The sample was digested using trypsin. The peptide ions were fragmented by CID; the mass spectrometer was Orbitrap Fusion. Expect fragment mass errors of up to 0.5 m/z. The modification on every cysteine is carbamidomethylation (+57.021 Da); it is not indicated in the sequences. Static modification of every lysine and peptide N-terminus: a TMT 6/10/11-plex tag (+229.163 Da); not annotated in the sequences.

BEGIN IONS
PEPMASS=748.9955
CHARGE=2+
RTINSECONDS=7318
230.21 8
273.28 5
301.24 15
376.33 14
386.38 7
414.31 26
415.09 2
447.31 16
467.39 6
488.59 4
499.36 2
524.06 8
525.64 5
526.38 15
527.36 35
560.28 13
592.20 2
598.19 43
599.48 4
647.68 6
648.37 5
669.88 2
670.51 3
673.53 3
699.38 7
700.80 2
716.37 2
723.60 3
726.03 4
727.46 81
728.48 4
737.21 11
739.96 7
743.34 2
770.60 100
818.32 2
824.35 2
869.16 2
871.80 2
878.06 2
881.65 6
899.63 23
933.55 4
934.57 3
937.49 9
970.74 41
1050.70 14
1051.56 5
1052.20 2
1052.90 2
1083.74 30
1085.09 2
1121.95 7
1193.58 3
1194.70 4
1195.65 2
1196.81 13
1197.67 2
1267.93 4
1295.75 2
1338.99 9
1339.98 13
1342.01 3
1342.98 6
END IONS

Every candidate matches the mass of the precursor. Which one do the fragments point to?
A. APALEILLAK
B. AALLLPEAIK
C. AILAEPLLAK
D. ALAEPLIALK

C - AILAEPLLAK. How many b and y ions does each candidate match? 10 for A, 8 for B, 18 for C and 10 for D.

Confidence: almost certain, 99%
Matched peaks: 273.28 is a1, 301.24 is b1, 376.33 is y1, 386.38 is a2, 414.31 is b2, 447.31 is y2, 499.36 is a3, 527.36 is b3, 560.28 is y3, 673.53 is y4, 727.46 is b5, 728.48 is b5 13C, 770.60 is y5, 881.65 is y6-18, 899.63 is y6, 937.49 is b7, 970.74 is y7, 1050.70 is b8, 1051.56 is b8 13C, 1083.74 is y8, 1196.81 is y9, 1197.67 is y9 13C